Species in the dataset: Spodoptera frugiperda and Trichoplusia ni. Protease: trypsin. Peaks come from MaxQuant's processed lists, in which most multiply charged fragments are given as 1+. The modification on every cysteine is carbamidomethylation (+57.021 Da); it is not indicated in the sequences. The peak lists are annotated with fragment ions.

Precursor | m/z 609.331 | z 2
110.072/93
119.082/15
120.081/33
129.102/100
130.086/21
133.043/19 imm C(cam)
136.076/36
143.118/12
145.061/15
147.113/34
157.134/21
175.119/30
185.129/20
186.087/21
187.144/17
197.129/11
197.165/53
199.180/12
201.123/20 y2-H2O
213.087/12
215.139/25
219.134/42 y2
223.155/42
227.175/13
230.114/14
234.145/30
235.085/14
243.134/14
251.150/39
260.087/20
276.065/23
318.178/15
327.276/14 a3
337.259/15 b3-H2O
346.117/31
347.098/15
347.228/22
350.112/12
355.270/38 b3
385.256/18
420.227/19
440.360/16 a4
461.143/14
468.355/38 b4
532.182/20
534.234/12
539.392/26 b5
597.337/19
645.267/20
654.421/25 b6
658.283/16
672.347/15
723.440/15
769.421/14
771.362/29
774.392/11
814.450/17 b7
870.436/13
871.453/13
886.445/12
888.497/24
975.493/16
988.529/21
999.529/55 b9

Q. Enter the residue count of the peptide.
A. It has 11 residues.

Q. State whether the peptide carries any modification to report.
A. Negative.

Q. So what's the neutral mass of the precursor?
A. From (m/z − 1.00728) × 2 we get 1216.647 Da.

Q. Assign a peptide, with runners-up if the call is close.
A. KIIIADCGQLS
Estimated probability: 99%

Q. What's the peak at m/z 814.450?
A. The identity of the m/z 814.450 peak is b7: the first 7 residues (KIIIADC), charge 1+.

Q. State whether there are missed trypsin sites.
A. 1, namely after K1.

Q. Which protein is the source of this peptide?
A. Peptidyl-prolyl cis-trans isomerase (LOC118268330, A0A2H1V328, Spodoptera frugiperda), residues 155 to 165.

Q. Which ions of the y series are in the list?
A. y2.